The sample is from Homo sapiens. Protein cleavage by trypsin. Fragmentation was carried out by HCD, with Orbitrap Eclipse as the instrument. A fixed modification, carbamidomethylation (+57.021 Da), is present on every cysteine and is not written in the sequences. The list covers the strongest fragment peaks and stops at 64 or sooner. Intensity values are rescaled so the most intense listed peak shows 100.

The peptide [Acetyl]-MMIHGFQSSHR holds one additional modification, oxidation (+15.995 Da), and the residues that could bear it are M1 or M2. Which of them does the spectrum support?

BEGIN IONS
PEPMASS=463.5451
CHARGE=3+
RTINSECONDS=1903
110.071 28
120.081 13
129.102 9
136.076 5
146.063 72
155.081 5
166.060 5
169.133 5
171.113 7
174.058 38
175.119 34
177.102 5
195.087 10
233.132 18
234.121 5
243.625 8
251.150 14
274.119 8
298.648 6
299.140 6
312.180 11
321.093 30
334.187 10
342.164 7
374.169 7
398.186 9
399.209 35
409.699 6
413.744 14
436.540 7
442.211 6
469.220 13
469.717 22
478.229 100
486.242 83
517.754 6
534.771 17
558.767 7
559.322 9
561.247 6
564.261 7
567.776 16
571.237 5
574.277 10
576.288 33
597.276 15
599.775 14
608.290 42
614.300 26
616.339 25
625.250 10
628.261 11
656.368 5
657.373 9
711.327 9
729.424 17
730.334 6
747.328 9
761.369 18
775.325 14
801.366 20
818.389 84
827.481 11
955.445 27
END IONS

The site that agrees with b1 at 174.058 and y10(2+) at 608.290 is M2 and not M1. The modified site is M2, giving [Acetyl]-MM[Oxidation]IHGFQSSHR.

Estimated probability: 0.99
Fragment ions: 478.229 (y8(2+)), 818.389 (y7), 486.242 (y4), 146.063 (a1), 608.290 (y10(2+)), 174.058 (b1), 399.209 (y3), 175.119 (y1), 576.288 (y10-CH4SO(2+)), 321.093 (b2), 110.071 (immonium H), 955.445 (y8), 614.300 (y5), 469.717 (y8-NH3(2+)), 801.366 (y7-NH3), 761.369 (y6), 534.771 (y9(2+)), 597.276 (y5-NH3), 599.775 (y10-NH3(2+)), 251.150 (int. IH), 775.325 (b6), 120.081 (immonium F), 469.220 (y4-NH3), 312.180 (y2), 628.261 (b5), 195.087 (int. HG), 711.327 (b6-CH4SO), 398.186 (int. M[Oxidation]IH), 747.328 (a6), 243.625 (y4(2+)), 564.261 (b5-CH4SO), 299.140 (y5-NH3(2+)), 409.699 (y7(2+)), 442.211 (precursor-CH4SO(3+)), 298.648 (y5-H2O(2+)), 571.237 (b4)